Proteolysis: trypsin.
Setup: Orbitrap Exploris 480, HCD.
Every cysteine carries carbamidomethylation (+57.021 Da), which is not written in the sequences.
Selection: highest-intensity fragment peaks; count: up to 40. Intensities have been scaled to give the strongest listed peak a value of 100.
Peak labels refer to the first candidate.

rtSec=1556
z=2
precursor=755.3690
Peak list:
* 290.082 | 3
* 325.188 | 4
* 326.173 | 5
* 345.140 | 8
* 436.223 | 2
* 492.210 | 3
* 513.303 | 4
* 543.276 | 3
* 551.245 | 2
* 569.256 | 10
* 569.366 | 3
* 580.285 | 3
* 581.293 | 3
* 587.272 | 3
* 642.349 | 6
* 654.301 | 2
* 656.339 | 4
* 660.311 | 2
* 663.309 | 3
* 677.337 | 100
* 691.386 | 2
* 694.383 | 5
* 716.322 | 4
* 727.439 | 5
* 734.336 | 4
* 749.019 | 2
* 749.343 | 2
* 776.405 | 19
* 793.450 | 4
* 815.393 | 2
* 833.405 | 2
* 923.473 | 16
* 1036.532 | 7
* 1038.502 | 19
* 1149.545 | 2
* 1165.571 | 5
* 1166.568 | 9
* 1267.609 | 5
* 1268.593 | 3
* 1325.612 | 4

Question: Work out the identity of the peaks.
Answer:
* 326.173 = b3-H2O+
* 345.140 = internal TQD
* 492.210 = internal TQDF
* 569.256 = b5-H2O+
* 580.285 = y5+
* 587.272 = b5+
* 660.311 = y6-NH3+
* 677.337 = y6+
* 716.322 = b6-H2O+
* 734.336 = b6+
* 776.405 = y7+
* 815.393 = b7-H2O+
* 833.405 = b7+
* 923.473 = y8+
* 1038.502 = y9+
* 1166.568 = y10+
* 1267.609 = y11+

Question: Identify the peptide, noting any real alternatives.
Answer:
#1 ELTQDFVPSGNFR, probability 0.99

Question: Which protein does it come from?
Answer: non-specific serine/threonine protein kinase (MXAN_2315, Q1D9Y8), residues 237 to 249.

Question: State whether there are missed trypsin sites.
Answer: None.

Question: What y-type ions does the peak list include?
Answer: y5, y6, y7, y8, y9, y10 and y11.

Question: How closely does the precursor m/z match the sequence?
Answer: Calc. m/z 755.3703, error -1.7 ppm.